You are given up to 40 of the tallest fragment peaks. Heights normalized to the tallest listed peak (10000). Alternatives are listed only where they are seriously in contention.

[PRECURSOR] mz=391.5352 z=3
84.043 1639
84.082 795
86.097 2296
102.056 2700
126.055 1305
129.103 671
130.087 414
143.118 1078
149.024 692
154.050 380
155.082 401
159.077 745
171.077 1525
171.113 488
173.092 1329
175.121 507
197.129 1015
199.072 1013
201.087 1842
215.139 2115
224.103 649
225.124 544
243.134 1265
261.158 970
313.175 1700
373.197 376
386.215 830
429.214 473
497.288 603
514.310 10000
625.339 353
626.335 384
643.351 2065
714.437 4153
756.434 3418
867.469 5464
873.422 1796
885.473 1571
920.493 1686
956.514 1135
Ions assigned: y2 = 261.158; y4 = 514.310; y5 = 643.351; y6 = 756.434; y7 = 885.473; y8 = 956.514; y1-H2O = 129.103; y1-NH3 = 130.087; y4-NH3 = 497.288; y5-H2O = 625.339; y5-H2O(2+) = 313.175; y7-H2O = 867.469; b2-H2O = 199.072; a1 = 102.056; int(SA) = 159.077; int(AE-CO) = 173.092; int(AE) = 201.087; int(EI-CO) = 215.139; int(EI-H2O) = 225.124; int(EI) = 243.134; Imm-E-H2O = 84.043; Imm-K-NH3 = 84.082; Imm-L/I = 86.097
Peptide: ESAEIEPRNK, probability 99%
Mods: none
Matched intensity: 72%
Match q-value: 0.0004
Protein match: E3 ubiquitin-protein ligase RAD18 (RAD18, Q9NS91)
Stretches of unproven order: E1-S2, P7-R8, N9-K10

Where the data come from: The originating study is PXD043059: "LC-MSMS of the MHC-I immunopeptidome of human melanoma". Material from Homo sapiens was analysed. No enzymatic digestion preceded the measurement of these peptides. The mass spectrometer was orbitrap.